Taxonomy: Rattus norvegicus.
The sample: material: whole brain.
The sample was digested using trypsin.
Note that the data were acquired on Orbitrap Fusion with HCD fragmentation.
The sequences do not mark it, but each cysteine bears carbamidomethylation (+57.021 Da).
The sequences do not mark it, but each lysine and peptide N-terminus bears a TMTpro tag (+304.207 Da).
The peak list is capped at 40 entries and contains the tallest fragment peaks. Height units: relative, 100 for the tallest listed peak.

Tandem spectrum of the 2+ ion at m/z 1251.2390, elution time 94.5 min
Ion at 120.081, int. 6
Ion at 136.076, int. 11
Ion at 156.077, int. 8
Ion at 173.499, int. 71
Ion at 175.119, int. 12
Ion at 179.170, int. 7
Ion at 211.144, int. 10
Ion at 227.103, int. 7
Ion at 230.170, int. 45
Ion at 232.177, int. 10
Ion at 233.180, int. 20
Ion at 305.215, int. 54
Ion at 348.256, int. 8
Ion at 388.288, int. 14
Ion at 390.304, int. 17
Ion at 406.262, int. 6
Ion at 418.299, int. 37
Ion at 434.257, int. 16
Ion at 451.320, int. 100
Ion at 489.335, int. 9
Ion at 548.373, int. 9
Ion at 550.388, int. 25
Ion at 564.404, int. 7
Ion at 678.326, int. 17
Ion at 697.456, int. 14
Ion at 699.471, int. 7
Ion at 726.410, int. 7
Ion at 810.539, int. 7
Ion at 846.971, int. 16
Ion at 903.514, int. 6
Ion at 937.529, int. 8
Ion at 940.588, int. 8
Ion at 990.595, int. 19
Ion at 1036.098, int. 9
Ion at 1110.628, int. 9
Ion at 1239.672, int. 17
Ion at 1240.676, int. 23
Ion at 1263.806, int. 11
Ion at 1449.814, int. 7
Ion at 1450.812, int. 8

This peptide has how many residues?
It has 13 residues.

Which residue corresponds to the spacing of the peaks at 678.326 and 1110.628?
A difference of 432.302 is observed; it matches lysine (K) with a TMTpro tag, residue mass 432.302.

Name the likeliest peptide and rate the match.
EEDKEPLIELFVK (almost certain)

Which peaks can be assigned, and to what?
120.08	immonium F
305.22	cleaved tag
406.26	a1
434.26	b1
451.32	y1
550.39	y2
678.33	b3
697.46	y3
810.54	y4
1110.63	b4
1239.67	b5
1240.68	b5 iso1
1449.81	b7
1450.81	b7 iso1